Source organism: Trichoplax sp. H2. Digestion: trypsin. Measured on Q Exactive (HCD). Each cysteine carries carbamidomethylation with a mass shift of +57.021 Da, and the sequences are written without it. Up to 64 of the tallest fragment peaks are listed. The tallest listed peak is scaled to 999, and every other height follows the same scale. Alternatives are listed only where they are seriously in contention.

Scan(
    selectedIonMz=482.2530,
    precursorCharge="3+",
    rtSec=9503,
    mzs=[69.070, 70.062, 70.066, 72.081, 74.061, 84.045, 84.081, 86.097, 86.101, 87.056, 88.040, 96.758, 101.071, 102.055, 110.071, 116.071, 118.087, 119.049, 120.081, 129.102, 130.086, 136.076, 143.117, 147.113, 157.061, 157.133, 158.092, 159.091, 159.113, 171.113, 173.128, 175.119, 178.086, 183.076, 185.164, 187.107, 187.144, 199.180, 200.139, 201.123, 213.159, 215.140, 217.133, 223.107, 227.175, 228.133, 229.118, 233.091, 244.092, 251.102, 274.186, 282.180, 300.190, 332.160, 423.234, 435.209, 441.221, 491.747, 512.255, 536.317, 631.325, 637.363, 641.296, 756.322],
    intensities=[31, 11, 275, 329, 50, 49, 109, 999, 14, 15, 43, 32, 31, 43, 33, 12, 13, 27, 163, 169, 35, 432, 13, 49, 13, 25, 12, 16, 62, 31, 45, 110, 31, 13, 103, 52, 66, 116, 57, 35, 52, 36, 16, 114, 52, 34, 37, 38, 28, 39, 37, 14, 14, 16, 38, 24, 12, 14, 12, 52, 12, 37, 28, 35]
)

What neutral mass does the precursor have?
1443.737 Da, i.e. (m/z − 1.00728) × 3.

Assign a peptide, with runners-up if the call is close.
* YSVILLDEAHER, probability 0.99

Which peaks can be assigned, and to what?
- 72.081: Imm-V
- 84.045: Imm-E-H2O
- 86.097: Imm-L/I
- 88.040: Imm-D
- 102.055: Imm-E
- 110.071: Imm-H
- 136.076: Imm-Y
- 158.092: y1-NH3
- 159.113: int(SV-CO)
- 175.119: y1
- 185.164: int(VI-CO)
- 187.107: int(SV)
- 199.180: int(IL-CO)
- 201.123: int(LD-CO)
- 213.159: int(VI)
- 223.107: a2
- 227.175: int(IL)
- 229.118: int(LD)
- 233.091: b2-H2O
- 251.102: b2
- 282.180: int(SVI-H2O)
- 300.190: int(SVI)
- 332.160: b3-H2O
- 435.209: y7 2+
- 441.221: y3
- 491.747: y8 2+
- 512.255: y4
- 641.296: y5
- 756.322: y6